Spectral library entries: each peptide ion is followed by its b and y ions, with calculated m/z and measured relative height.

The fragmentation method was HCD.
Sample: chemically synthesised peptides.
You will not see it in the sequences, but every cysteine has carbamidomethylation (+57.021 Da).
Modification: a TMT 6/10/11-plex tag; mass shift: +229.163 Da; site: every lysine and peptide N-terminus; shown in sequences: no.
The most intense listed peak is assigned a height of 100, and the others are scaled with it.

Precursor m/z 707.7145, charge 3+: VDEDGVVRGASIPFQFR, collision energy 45
175.119	100	y1
322.187	20	y2
329.239	35	b1
444.266	71	b2
450.246	16	y3
550.301	9	b8++
573.308	37	b3
578.812	3	b9++
589.825	4	y10++
597.314	16	y4
614.330	11	b10++
657.846	65	b11++
688.335	79	b4
694.367	85	y5
714.388	26	b12++
717.404	63	y13++
745.357	98	b5
762.915	8	b13++
774.918	6	y14++
807.451	12	y6
836.449	7	b14++
839.439	16	y15++
844.425	50	b6
894.483	21	y7
943.493	13	b7
965.520	11	y8
974.012	5	b16++
1022.542	46	y9

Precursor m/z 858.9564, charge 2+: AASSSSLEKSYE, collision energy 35
301.207	100	b1
372.244	73	b2
459.276	34	b3
546.308	21	b4
633.341	30	b5
660.382	69	b9++
703.898	80	b10++
720.373	38	b6
755.414	60	y4
785.430	41	b11++
833.457	23	b7
884.456	31	y5
962.499	49	b8
1084.572	22	y7
1171.604	19	y8
1258.636	24	y9
1345.668	29	y10
1416.706	22	y11

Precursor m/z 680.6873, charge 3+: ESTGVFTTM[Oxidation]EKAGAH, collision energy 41
156.077	100	y1
227.114	13	y2
284.135	11	y3
355.172	8	y4
356.719	1	y5++
359.213	18	b1
446.245	10	b2
547.292	13	b3
604.314	86	b4
703.382	78	b5
712.430	7	y5
841.473	6	y6
850.451	23	b6
907.474	4	b13++
951.498	5	b7
1052.546	2	b8

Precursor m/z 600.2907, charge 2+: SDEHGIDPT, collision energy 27
217.118	36	y2
332.145	13	y3
349.669	6	b4++
378.180	13	b5++
432.229	5	b2
434.722	12	b6++
492.235	100	b7++
540.762	10	b8++
561.272	5	b3
698.331	10	b4
755.352	6	b5
768.352	2	y7
868.436	18	b6
983.463	58	b7

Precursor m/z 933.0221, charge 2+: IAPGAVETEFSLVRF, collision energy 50
166.086	2	y1
322.187	9	y2
343.254	100	b1
414.291	45	b2
421.256	4	y3
511.344	2	b3
534.340	2	y4
568.366	17	b4
621.372	12	y5
639.403	38	b5
738.471	11	b6
768.440	5	y6
867.514	4	b7
968.561	1	b8
998.531	1	y8

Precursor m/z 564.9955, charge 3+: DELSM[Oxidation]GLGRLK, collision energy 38
245.184	1	y2++
323.234	5	y3++
345.197	62	b1
351.745	13	y4++
376.276	100	y1
408.287	8	y5++
436.798	37	y6++
474.240	76	b2
489.360	77	y2
510.315	5	y7++
553.831	1	y8++
587.324	35	b3
602.813	3	b9++
674.356	31	b4
674.895	3	y10++
702.482	4	y4
821.391	1	b5
872.588	3	y6
878.413	6	b6

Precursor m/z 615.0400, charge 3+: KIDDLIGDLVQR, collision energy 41
175.119	25	y1
294.218	9	b1++
303.178	4	y2
350.760	3	b2++
402.246	3	y3
408.273	32	b3++
465.787	100	b4++
515.330	41	y4
522.329	25	b5++
578.871	10	b6++
587.428	2	b1
607.381	6	b7++
630.357	3	y5
664.895	77	b8++
687.378	19	y6
721.437	8	b9++
770.971	1	b10++
800.462	10	y7
815.539	2	b3
913.547	20	y8
930.566	7	b4
1028.573	13	y9
1043.650	3	b5
1143.600	5	y10
1256.684	5	y11
1328.783	4	b8

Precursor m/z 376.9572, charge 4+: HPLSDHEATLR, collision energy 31
175.119	34	y1
184.118	18	b1++
195.129	1	y3++
232.645	3	b2++
288.203	12	y2
289.187	3	b3++
306.166	5	b6+++
332.703	4	b4++
349.180	2	b7+++
363.698	26	y6++
367.229	100	b1
380.200	2	y10+++
389.251	34	y3
390.216	23	b5++
421.212	8	y7++
458.746	11	b6++
460.288	75	y4
464.282	2	b2
464.728	27	y8++
521.270	17	y9++
523.267	3	b7++
569.796	3	y10++
577.366	5	b3
589.330	65	y5
664.398	3	b4
726.389	16	y6
779.425	32	b5
841.416	8	y7
928.448	13	y8
1041.532	3	y9

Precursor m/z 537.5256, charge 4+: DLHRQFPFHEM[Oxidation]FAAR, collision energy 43
175.119	100	y1
246.156	13	y2
251.152	7	b4+++
293.838	10	b5+++
298.174	8	b3++
317.193	24	y3
342.861	7	b6+++
345.197	75	b1
376.224	49	b4++
440.254	45	b5++
458.281	30	b2
464.262	42	y4
512.935	4	b10+++
513.788	57	b6++
562.314	56	b7++
595.340	20	b3
611.297	4	y5
635.848	60	b8++
704.378	17	b9++
751.441	5	b4
768.899	3	b10++
1026.568	3	b6